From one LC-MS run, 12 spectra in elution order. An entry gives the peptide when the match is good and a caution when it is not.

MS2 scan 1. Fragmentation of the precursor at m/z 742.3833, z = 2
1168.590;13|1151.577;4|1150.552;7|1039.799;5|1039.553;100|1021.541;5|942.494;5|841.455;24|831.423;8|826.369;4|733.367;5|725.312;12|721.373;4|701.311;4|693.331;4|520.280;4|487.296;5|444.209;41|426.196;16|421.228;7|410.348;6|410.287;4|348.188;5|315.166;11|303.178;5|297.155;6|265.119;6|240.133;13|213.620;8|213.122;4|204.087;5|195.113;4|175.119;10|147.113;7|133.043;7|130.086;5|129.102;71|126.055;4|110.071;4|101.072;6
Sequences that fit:
1. GEKEPTPQEAIQR via the M+1 peak (very high)
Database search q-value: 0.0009
Residues whose order the peaks leave open: G1-K3, P7-E9, A10-I11
Peak labels:
| m/z | ion |
|---|---|
| 101.072 | Q immonium |
| 175.119 | y(1) |
| 297.155 | b(3)-H2O |
| 303.178 | y(2) |
| 315.166 | b(3) |
| 421.228 | y(7)++ |
| 426.196 | b(4)-H2O |
| 444.209 | b(4) |
| 487.296 | y(4) |
| 520.280 | y(9)++ |
| 733.367 | precursor-NH3++ |
| 841.455 | y(7) |
| 942.494 | y(8) |
| 1021.541 | y(9)-H2O |
| 1039.553 | y(9) |
| 1151.577 | y(10)-NH3 |
| 1168.590 | y(10) |

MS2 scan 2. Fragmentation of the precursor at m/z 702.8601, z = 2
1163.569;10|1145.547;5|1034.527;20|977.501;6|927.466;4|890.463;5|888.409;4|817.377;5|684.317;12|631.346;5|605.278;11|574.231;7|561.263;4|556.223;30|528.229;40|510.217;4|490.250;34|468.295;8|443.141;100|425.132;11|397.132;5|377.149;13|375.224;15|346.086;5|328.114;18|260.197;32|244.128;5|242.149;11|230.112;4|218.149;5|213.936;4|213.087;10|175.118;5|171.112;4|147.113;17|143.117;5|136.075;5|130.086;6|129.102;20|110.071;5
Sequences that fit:
1. AGIEGSSTAYHLAK (very high)
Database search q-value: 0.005
Residues whose order the peaks leave open: A1-I3, S7-A9, H11-L12
Peak labels:
| m/z | ion |
|---|---|
| 110.071 | H immonium |
| 129.102 | y(1)-H2O |
| 130.086 | y(1)-NH3 |
| 136.075 | Y immonium |
| 147.113 | y(1) |
| 218.149 | y(2) |
| 242.149 | b(3) |
| 468.295 | y(4) |
| 631.346 | y(5) |
| 890.463 | y(8) |
| 977.501 | y(9) |
| 1034.527 | y(10) |
| 1145.547 | y(11)-H2O |
| 1163.569 | y(11) |

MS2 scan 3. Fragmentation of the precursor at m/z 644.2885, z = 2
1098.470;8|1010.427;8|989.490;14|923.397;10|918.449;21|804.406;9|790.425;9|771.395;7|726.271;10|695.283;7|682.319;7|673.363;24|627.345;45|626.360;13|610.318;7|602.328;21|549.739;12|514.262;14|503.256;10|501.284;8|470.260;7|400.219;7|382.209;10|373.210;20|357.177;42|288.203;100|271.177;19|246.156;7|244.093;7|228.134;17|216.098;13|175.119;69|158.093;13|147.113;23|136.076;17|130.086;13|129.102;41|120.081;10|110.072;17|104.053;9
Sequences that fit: not identified

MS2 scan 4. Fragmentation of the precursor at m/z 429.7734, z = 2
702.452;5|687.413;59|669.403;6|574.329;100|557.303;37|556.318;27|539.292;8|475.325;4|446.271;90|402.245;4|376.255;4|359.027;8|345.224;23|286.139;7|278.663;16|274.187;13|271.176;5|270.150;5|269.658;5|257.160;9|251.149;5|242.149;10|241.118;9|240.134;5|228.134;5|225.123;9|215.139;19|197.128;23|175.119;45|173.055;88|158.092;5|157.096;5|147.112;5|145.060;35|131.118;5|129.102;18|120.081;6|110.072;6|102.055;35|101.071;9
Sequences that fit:
1. [+43.0058]-LNLVTKK (low)
2. KEVRAVR via the M+1 peak (very low)
Different peptides fit this precursor.
Peak labels, taking the likeliest candidate:
| m/z | ion |
|---|---|
| 129.102 | a(1) |
| 147.112 | y(1) |
| 157.096 | b(1) |
| 376.255 | y(3) |
| 475.325 | y(4) |
| 702.452 | y(6) |

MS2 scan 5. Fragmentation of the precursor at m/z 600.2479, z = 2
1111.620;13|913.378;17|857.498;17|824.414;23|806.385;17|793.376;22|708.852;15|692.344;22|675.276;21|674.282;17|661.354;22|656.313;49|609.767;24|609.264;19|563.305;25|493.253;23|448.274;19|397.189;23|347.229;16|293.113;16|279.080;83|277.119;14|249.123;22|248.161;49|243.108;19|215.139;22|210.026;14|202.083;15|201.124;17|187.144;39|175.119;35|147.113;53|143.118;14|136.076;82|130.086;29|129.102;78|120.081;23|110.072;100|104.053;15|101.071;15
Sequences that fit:
1. C[+39.9949]YSNEDTVTK (moderate)
Peak labels:
| m/z | ion |
|---|---|
| 129.102 | y(1)-H2O |
| 130.086 | y(1)-NH3 |
| 136.076 | Y immonium |
| 147.113 | y(1) |
| 248.161 | y(2) |
| 279.080 | a(2) |
| 347.229 | y(3) |
| 448.274 | y(4) |
| 563.305 | y(5) |
| 692.344 | y(6) |
| 806.385 | y(7) |

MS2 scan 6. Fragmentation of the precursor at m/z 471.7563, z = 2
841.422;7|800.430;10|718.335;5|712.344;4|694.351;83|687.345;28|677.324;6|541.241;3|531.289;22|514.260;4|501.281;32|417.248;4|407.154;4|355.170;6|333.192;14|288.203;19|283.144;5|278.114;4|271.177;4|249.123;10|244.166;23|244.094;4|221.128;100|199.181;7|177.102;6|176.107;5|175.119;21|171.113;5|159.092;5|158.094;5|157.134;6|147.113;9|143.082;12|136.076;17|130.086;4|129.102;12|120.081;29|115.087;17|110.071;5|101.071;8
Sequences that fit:
1. AALGEPAWK (very high)
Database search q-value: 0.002
Residues whose order the peaks leave open: G4-E5, P6-A7
Peak labels:
| m/z | ion |
|---|---|
| 115.087 | a(2) |
| 129.102 | y(1)-H2O |
| 130.086 | y(1)-NH3 |
| 143.082 | b(2) |
| 147.113 | y(1) |
| 159.092 | W immonium |
| 333.192 | y(2) |
| 501.281 | y(4) |
| 687.345 | y(6) |
| 800.430 | y(7) |

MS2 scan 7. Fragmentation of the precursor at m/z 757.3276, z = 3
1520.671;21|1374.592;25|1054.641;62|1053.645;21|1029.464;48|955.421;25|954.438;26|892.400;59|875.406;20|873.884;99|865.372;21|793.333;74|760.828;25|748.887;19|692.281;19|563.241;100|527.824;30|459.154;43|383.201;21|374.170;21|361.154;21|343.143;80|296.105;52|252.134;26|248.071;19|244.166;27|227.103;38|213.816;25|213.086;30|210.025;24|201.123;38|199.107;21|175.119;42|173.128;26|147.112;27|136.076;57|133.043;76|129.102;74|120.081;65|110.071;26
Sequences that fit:
1. LSC[+57.0215]YPEFTN[+0.9840]QHVTEPMC[+57.0215]R (moderate)
2. LSC[+57.0215]YPEFTNQ[+0.9840]HVTEPMC[+57.0215]R (very low)
Same sequence; the site is what is uncertain.
Peak labels, taking the likeliest candidate:
| m/z | ion |
|---|---|
| 110.071 | H immonium |
| 120.081 | F immonium |
| 133.043 | C(cam) immonium |
| 136.076 | Y immonium |
| 173.128 | a(2) |
| 175.119 | y(1) |
| 199.107 | internal-PE-CO |
| 201.123 | b(2) |
| 227.103 | internal-PE |
| 248.071 | internal-SC[+57.0215] |
| 343.143 | b(3)-H2O |
| 361.154 | b(3) |
| 374.170 | internal-PEF |
| 563.241 | y(4) |
| 692.281 | y(5) |
| 760.828 | y(12)++ |
| 793.333 | y(6) |
| 865.372 | y(14)-NH3++ |
| 873.884 | y(14)++ |
| 892.400 | y(7) |
| 955.421 | y(15)++ |
| 1029.464 | y(8) |
| 1520.671 | y(12) |

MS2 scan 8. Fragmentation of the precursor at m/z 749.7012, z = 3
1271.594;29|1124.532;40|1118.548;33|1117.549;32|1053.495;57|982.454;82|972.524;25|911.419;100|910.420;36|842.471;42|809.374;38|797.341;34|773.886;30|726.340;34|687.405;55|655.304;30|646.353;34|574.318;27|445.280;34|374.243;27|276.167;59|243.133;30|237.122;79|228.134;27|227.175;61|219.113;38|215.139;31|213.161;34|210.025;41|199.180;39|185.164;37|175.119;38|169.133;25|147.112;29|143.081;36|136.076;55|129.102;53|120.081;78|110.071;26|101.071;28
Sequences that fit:
1. AAANGSDLGSLTYLKEYETSR via the M+1 peak (very low)
2. AAAN[+0.9840]GSDLGSLTYLKEYETSR (very low)
A deamidated peptide is hard to tell from a heavier isotope of the unmodified one.
Peak labels, taking the likeliest candidate:
| m/z | ion |
|---|---|
| 136.076 | Y immonium |
| 143.081 | b(2) |
| 175.119 | y(1) |
| 655.304 | y(5) |
| 773.886 | y(13)++ |

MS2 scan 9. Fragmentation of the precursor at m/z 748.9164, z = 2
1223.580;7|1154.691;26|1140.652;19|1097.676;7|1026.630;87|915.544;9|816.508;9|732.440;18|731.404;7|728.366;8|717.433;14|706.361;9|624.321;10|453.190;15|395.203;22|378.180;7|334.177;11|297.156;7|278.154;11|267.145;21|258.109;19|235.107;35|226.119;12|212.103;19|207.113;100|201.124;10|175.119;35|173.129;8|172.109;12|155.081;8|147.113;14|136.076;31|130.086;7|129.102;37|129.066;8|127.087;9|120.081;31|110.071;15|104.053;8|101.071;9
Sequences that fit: no reliable match

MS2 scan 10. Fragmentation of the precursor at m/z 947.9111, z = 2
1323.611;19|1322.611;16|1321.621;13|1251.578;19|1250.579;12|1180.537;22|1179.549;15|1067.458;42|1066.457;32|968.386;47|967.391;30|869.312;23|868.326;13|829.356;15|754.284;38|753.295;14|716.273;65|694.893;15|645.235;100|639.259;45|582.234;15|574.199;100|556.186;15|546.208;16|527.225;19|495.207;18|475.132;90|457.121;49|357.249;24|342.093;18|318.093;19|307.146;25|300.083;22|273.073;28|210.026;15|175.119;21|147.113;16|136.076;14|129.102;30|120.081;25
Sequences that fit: no peptide assigned

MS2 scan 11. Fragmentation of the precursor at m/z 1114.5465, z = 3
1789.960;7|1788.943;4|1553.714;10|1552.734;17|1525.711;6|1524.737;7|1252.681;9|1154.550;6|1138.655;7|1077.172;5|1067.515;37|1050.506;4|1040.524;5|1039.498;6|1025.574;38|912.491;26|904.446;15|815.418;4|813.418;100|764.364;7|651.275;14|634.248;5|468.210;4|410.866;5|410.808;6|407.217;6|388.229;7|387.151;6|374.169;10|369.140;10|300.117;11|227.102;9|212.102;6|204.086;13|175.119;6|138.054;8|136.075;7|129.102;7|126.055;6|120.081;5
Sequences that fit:
1. QRVEEYVYPSDSVPEFYNILVPNVDNVR via the M+1 peak (moderate)
2. QRVEEYVYPSDSVPEFYN[+0.9840]ILVPNVDNVR (very low)
A deamidated peptide is hard to tell from a heavier isotope of the unmodified one.
Peak labels, taking the likeliest candidate:
| m/z | ion |
|---|---|
| 120.081 | F immonium |
| 136.075 | Y immonium |
| 175.119 | y(1) |
| 212.102 | internal-PN |
| 227.102 | internal-PE |
| 300.117 | internal-PSD |
| 374.169 | internal-PEF |
| 387.151 | internal-PSDS |
| 388.229 | y(3) |
| 407.217 | y(7)++ |
| 651.275 | internal-PEFYN |
| 764.364 | internal-PEFYNI |
| 813.418 | y(7) |
| 904.446 | b(7) |
| 912.491 | y(8) |
| 1025.574 | y(9) |
| 1050.506 | b(8)-NH3 |
| 1067.515 | b(8) |
| 1138.655 | y(10) |
| 1252.681 | y(11) |
| 1524.737 | a(13) |
| 1525.711 | b(26)-NH3++ |
| 1552.734 | b(13) |
| 1788.943 | y(15) |
| 1789.960 | y(15) iso1 |

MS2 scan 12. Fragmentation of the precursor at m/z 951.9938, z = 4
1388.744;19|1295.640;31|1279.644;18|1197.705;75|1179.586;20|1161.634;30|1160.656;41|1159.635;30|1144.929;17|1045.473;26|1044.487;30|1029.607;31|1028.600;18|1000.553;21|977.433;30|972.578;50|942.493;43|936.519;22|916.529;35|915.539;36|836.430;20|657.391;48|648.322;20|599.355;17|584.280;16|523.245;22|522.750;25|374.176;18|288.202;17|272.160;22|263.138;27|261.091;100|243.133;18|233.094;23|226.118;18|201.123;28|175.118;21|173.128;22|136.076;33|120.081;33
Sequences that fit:
1. MEIPPFNQFGSLEDSLQSC[+57.0215]LSLIPQPPKKDFIK via the M+1 peak (low)
Peak labels:
| m/z | ion |
|---|---|
| 120.081 | F immonium |
| 233.094 | a(2) |
| 261.091 | b(2) |
| 374.176 | b(3) |
| 584.280 | internal-PPFNQ |
| 599.355 | y(10)++ |
| 1197.705 | y(10) |

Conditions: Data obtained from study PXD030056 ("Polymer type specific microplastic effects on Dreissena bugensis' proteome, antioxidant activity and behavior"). Source species: Dreissena rostriformis bugensis. Experimental condition: material: digestive gland. Enzymatic digestion was performed using trypsin. The instrument was Q Exactive HF-X.